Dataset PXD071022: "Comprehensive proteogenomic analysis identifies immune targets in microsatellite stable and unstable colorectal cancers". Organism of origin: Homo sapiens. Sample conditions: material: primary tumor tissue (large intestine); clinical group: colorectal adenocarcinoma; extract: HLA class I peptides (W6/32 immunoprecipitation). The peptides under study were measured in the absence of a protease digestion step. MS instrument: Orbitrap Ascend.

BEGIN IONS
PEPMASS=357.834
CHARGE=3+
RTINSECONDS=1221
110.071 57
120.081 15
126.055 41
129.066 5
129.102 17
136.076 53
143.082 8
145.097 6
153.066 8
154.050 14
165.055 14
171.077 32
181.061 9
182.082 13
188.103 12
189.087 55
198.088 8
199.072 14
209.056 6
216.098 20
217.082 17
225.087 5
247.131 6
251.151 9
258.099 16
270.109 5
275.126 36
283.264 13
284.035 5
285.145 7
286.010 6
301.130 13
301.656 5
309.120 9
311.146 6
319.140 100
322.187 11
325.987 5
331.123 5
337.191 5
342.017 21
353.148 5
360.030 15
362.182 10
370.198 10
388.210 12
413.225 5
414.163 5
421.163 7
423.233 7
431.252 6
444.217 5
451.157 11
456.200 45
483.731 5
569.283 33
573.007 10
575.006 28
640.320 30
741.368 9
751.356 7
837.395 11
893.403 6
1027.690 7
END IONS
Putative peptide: SENTAIHHY
Assignment confidence: 0.99
Competing matches: none found
Modified residues: none
Molecular formula: C46H66N14O16
Calculated mass: 1070.4781 Da
Bonds covered: 7 of 8
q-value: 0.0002
Protein match: Interferon-induced protein with tetratricopeptide repeats 5 (IFIT5, Q13325)
Position in protein: 392-400
Residues whose order the peaks leave open: S1-E2
Fragment matches: y2 (319.140) | H immonium (110.071) | a2 (189.087) | Y immonium (136.076) | y3 (456.200) | int HH (275.126) | y4 (569.283) | y5 (640.320) | int NT (216.098) | b2 (217.082) | b2-18 (199.072) | y1 (182.082) | y2-18 (301.130) | int IHH (388.210) | int NT-28 (188.103) | y7-18 (837.395) | int AIH (322.187) | y6-18^2+ (362.182) | y6 (741.368) | int IH (251.151) | int NT-18 (198.088) | int TAIH (423.233) | y4^2+ (285.145) | int HH-28 (247.131) | b3 (331.123) | b4-18 (414.163)